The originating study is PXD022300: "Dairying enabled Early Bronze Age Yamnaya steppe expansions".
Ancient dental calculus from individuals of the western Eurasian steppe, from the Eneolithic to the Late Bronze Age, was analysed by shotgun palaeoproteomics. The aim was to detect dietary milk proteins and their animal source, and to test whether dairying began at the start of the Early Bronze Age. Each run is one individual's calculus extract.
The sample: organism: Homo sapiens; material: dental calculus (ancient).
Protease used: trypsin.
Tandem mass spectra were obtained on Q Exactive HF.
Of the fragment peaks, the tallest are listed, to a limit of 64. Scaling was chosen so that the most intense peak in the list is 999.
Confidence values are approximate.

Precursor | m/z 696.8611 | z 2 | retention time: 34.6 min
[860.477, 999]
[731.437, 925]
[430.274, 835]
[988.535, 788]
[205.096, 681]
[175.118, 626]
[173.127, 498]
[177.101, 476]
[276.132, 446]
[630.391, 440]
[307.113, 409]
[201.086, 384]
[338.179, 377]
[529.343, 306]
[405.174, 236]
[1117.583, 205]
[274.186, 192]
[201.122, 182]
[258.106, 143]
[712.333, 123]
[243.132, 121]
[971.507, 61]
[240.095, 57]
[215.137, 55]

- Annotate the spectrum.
  y1+ (175.118); y2+ (274.186); y4+ (430.274); y5+ (529.343); y6+ (630.391); y7+ (731.437); y8+ (860.477); y9+ (988.535); y10+ (1117.583); b2+ (205.096); b3+ (276.132); b4+ (405.174); y9-NH3+ (971.507); a2+ (177.101); int. TV-CO (173.127); int. AE (201.086); int. TV (201.122); int. EQ-H2O (240.095); int. EQ (258.106)

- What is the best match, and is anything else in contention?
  {"GFAEQETTVGVVR": "99%"}

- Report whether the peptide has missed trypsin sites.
  Count: 0.